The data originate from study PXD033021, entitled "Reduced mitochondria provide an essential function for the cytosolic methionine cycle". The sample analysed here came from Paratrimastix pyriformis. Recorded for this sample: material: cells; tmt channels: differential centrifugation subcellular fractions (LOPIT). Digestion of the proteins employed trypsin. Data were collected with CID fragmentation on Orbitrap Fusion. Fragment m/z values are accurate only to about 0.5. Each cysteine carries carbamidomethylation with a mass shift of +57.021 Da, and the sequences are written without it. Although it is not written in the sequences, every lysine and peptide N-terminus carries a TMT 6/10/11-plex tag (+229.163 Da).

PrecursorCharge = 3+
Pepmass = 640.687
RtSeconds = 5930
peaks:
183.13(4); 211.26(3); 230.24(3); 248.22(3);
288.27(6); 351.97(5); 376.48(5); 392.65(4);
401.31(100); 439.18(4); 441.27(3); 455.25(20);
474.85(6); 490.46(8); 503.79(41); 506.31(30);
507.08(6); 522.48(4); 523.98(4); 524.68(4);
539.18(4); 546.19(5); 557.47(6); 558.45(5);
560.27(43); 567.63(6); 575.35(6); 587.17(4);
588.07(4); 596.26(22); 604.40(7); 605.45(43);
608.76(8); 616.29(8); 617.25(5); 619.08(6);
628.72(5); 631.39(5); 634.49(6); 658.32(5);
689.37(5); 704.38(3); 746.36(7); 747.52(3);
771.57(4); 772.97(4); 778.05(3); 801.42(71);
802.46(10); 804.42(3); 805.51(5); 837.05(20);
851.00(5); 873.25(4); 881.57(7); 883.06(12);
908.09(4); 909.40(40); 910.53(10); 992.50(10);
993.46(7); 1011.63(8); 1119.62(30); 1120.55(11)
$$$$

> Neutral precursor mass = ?
It is 1919.039 Da, since (m/z − 1.00728) × 3 gives that value.

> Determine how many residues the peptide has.
Residues: 14.

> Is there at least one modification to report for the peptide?
Modifications to report: none.

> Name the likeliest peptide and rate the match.
STDGVGYPIPVDNK
Match probability: 99%
Other contenders: -

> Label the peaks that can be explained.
[(376.48, "y1"), (401.31, "y5^2"), (455.25, "b7^2"), (490.46, "y2"), (503.79, "b8^2"), (506.31, "y7^2"), (560.27, "b9^2"), (588.07, "y8^2"), (605.45, "y3"), (689.37, "b5"), (704.38, "y4"), (746.36, "b6"), (747.52, "b6+i"), (772.97, "b13^2"), (801.42, "y5"), (909.40, "b7"), (910.53, "b7+i"), (1011.63, "y7"), (1119.62, "b9"), (1120.55, "b9+i")]

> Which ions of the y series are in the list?
y1, y2, y3, y4, y5, y7 and y8.

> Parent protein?
YgeY family selenium metabolism-linked hydrolase (PAPYR_7431, A0ABQ8UGZ3), residues 438 to 451.

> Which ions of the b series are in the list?
b5, b6, b7, b8, b9 and b13.

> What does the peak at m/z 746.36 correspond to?
mz=746.36; ion=b6; description=the first 6 residues (STDGVG), charge 1+